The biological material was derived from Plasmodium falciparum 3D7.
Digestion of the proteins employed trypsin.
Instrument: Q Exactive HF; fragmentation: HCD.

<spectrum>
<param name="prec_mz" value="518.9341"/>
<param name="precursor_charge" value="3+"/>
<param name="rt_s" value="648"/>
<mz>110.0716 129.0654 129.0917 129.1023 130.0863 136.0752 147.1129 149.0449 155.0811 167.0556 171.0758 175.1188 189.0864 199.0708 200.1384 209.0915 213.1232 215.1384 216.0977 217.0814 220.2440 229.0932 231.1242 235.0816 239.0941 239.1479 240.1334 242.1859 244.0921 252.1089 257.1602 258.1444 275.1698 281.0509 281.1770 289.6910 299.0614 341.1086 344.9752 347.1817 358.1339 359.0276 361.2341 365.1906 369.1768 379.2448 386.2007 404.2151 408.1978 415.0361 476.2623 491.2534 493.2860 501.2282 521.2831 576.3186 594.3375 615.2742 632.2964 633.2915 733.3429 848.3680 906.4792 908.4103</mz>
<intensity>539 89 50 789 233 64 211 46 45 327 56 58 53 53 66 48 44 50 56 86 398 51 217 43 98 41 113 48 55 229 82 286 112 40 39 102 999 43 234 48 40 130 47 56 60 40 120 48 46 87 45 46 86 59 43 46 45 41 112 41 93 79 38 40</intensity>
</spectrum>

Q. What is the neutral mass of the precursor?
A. Multiplying (m/z − 1.00728) by 3 gives a neutral mass of 1553.780 Da.

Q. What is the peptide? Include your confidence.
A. IKHNLTDTNNEQK
Certainty: 0.99

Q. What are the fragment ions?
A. 147.1129 is y1, 275.1698 is y2, 404.2151 is y3, 632.2964 is y5, 733.3429 is y6, 848.3680 is y7, 242.1859 is b2, 379.2448 is b3, 493.2860 is b4, 129.1023 is y1-H2O, 130.0863 is y1-NH3, 257.1602 is y2-H2O, 258.1444 is y2-NH3, 386.2007 is y3-H2O, 501.2282 is y4-NH3, 615.2742 is y5-NH3, 361.2341 is b3-H2O, 476.2623 is b4-NH3, 906.4792 is b8-NH3, 358.1339 is int NNE, 365.1906 is int HNL, 110.0716 is H immonium

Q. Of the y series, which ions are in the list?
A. y1, y2, y3, y5, y6 and y7.

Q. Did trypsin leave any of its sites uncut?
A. 1 (after K2).